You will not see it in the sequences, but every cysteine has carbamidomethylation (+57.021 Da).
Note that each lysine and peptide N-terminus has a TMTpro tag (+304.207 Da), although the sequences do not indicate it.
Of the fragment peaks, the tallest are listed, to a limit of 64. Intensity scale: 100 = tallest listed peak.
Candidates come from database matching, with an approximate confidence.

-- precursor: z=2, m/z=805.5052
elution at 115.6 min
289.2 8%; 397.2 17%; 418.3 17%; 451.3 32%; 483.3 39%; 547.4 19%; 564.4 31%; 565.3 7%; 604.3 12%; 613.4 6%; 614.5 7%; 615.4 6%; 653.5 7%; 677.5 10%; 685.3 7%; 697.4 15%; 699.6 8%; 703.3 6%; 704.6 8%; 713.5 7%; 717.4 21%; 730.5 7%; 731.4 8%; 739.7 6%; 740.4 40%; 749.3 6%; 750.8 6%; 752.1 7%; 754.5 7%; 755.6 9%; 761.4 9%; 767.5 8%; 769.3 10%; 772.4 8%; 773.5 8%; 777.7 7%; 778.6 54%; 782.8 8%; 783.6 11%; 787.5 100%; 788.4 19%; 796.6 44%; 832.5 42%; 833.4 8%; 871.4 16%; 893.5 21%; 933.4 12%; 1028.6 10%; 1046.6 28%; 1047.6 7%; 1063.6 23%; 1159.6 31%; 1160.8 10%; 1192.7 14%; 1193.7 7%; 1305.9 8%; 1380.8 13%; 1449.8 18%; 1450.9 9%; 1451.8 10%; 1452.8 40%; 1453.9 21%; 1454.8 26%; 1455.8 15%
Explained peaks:
| m/z | ion |
|---|---|
| 418.3 | b1 |
| 451.3 | y1 |
| 547.4 | b2 |
| 564.4 | y2 |
| 565.3 | y2 M+1 |
| 604.3 | b3 |
| 677.5 | y3 |
| 717.4 | b4 |
| 761.4 | y4-NH3 |
| 778.6 | y4 |
| 796.6 | parent-H2O^2+ |
| 832.5 | b5 |
| 833.4 | b5 M+1 |
| 893.5 | y5 |
| 933.4 | b6 |
| 1028.6 | b7-H2O |
| 1046.6 | b7 |
| 1047.6 | b7 M+1 |
| 1063.6 | y7 |
| 1159.6 | b8 |
| 1160.8 | b8 M+1 |
| 1192.7 | y8 |
| 1193.7 | y8 M+1 |
Candidates:
1. LEGIDTILK (confident, 99%)
Modified residues: only the fixed ones; Formula: C61[13C]14H130N12[15N]4O21; Calculated mass: 1608.9948 Da; Error: +0.7 ppm; Bond coverage: 8 of 8; Measured neutral mass: 1608.996 Da; Order not shown by the fragments: none

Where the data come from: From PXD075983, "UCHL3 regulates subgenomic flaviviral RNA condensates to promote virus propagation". The sample is from Homo sapiens. Experimental condition: strain: HEK293; material: streptavidin pulldown of cell lysate; extract: biotinylated proteins (BASU proximity labelling, streptavidin enrichment); mixed conditions: ZIKV sfRNA-BoxB or control RNA motif, Zika virus or mock infection. The sample was digested using trypsin. These are CID spectra acquired on Q Exactive HF. Expect fragment mass errors of up to 0.5 m/z.